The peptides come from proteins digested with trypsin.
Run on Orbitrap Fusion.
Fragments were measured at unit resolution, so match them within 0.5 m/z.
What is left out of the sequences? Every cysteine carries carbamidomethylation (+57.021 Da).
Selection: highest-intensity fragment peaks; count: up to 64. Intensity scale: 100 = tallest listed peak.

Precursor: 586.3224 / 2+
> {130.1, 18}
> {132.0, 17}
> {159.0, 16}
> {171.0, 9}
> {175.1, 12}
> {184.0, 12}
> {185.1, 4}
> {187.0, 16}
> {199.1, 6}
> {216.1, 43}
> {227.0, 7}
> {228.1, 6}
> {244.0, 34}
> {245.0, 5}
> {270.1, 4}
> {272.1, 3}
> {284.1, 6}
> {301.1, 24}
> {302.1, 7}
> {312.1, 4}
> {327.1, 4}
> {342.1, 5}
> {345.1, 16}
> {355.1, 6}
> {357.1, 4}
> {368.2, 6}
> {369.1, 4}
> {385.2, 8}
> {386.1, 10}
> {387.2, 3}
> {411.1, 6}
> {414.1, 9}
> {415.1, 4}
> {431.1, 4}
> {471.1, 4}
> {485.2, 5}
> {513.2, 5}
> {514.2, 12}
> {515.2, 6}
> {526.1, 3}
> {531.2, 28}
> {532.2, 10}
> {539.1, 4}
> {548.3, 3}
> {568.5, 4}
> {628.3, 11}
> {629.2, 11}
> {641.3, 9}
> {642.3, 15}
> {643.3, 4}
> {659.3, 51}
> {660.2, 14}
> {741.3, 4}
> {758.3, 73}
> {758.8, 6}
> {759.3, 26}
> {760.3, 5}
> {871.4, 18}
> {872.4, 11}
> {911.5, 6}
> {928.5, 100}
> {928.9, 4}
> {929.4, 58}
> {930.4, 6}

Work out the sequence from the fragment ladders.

The precursor's neutral mass is 1170.630 Da, given m/z 586.3224 and charge 2+.

The y-ion series, read from the C-terminus, with a start of 19.018 (water plus a proton):
y1 175.1: +156.1 = R
y3 345.1: +170.0 = possibly A + V, or G + L/I (order not shown)
y4 531.2: +186.1 = W
y5 659.3: +128.1 = K/Q
y6 758.3: +99.0 = V
y7 871.4: +113.1 = L/I
y8 928.5: +57.1 = G
From the last y ion to the intact peptide (MH+): 243.1 = possibly D + K/Q, or E + N, or G + W, or R + S (order not shown)

The b-ion series, read from the N-terminus, with a start of 1.007 (one proton):
b2 244.0: +243.0 = possibly D + K/Q, or E + N, or G + W, or R + S (order not shown)
b3 301.1: +57.1 = G
b4 414.1: +113.0 = L/I
b6 641.3: +227.2 = possibly A + R, or K/Q + V, or L/I + N (order not shown)

Together the steps give {243.0}GLV(K/Q)W{170.0}R, with each open stretch written as its mass. I and L are not distinguished.

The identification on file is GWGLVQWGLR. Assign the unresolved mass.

- GW: calculated 243.101, observed 243.0
- GL: calculated 170.106, observed 170.0
The whole peptide comes to 1170.630 Da, against 1170.630 measured.

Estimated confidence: 99%
Peak assignments: 159.0 = imm(W), 175.1 = y1, 216.1 = a2, 244.0 = b2, 270.1 = y2-H2O, 301.1 = b3, 327.1 = y3-H2O, 345.1 = y3, 386.1 = a4, 414.1 = b4, 485.2 = a5, 514.2 = y4-NH3, 531.2 = y4, 532.2 = y4 isotope, 641.3 = b6, 642.3 = y5-NH3, 643.3 = y5-NH3 isotope, 659.3 = y5, 660.2 = y5 isotope, 741.3 = y6-NH3, 758.3 = y6, 871.4 = y7, 872.4 = y7 isotope, 911.5 = y8-NH3, 928.5 = y8